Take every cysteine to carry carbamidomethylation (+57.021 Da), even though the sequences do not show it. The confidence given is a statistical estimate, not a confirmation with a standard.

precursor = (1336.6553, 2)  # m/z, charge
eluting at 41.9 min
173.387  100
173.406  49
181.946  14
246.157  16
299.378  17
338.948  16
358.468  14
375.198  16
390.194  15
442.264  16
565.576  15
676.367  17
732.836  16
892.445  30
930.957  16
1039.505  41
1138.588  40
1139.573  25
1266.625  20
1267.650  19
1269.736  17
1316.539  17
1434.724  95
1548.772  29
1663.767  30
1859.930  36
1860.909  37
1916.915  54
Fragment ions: 246.16 [y2], 375.20 [y3], 676.37 [y6], 892.45 [y8], 1039.51 [y9], 1138.59 [y10], 1266.63 [y11], 1434.72 [y13], 1548.77 [y14], 1663.77 [y15], 1859.93 [y17], 1916.92 [y18]
First choice: GLVQ(deam)Q(deam)DLGPVDNPAQVFSETSLEAR
ID confidence: likely
Neutral mass: 2671.296 Da

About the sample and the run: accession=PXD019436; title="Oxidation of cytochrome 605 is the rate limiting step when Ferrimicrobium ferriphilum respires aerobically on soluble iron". The sample analysed here came from Ferrimicrobium acidiphilum DSM 19497. The sample: run type: fraction series; strain: DSM 19497; material: cells; fraction: basic reverse phase fraction 07. Proteolytic enzyme: trypsin. Spectra were recorded on Orbitrap Fusion using HCD fragmentation.